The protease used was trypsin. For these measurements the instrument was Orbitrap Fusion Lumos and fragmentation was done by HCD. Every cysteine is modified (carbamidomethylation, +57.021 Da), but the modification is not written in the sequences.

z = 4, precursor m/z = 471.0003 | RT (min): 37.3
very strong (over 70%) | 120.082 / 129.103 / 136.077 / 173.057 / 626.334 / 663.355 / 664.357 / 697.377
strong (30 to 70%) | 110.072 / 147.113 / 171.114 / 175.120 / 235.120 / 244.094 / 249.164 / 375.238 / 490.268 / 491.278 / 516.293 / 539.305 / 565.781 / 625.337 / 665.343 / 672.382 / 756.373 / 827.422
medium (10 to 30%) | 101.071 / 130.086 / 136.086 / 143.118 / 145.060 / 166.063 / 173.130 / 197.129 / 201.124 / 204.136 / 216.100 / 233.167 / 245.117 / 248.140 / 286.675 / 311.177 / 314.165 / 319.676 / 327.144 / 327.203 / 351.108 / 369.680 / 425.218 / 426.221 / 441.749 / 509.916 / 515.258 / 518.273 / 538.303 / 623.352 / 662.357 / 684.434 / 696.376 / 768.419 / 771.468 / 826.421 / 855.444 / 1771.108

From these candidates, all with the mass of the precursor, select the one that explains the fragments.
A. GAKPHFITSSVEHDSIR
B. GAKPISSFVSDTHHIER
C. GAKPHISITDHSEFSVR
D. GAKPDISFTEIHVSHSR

A. Matching b and y ions: 10 for A, 2 for B, 3 for C and 3 for D.

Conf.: 99%
Peak labels: 101.071: a2; 110.072: H immonium; 120.082: F immonium; 175.120: y1; 314.165: y5++; 319.676: b6++; 369.680: y6-H2O++; 375.238: y3; 490.268: y4; 491.278: b5; 515.258: y9++; 565.781: y10++; 696.376: b13++; 756.373: y6; 855.444: y7